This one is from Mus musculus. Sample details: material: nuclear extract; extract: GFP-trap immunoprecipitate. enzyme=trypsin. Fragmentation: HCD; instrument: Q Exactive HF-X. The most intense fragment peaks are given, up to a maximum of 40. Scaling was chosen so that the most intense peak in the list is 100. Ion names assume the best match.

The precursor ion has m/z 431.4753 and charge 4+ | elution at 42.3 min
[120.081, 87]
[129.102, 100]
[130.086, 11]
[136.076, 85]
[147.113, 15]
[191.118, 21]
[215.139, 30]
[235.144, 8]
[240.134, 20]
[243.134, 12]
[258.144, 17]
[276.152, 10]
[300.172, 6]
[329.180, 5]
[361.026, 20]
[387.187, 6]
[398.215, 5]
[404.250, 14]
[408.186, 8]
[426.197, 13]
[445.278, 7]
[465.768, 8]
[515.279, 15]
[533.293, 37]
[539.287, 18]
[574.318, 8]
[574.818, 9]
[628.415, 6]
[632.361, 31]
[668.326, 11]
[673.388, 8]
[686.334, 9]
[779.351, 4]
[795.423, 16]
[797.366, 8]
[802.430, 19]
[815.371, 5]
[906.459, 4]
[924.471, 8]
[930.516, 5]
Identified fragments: {"y(1)": 147.113, "y(2)": 276.152, "y(3)": 404.250, "y(4)": 533.293, "y(5)": 632.361, "y(6)": 795.423, "y(6)^2": 398.215, "y(7)": 924.471, "b(2)": 243.134, "y(1)-18": 129.102, "y(1)-17": 130.086, "y(2)-18": 258.144, "y(4)-18": 515.279, "y(7)-18": 906.459, "b(5)-18": 539.287, "a(2)": 215.139, "int(EKE)": 387.187, "imm. Y": 136.076}
Proposed sequence: LEGKELEEYVEKEK
Match confidence: 0.98
Modifications: none
Molecular formula: C76H123N17O28
Monoisotopic mass: 1721.8723 Da
Intensity explained: 60%
Protein: Cleavage and polyadenylation specificity factor subunit 2 (Cpsf2, O35218)
Position in protein: 387-400
Organism: Mus musculus
Order taken from the database: L1-E2, G3-E7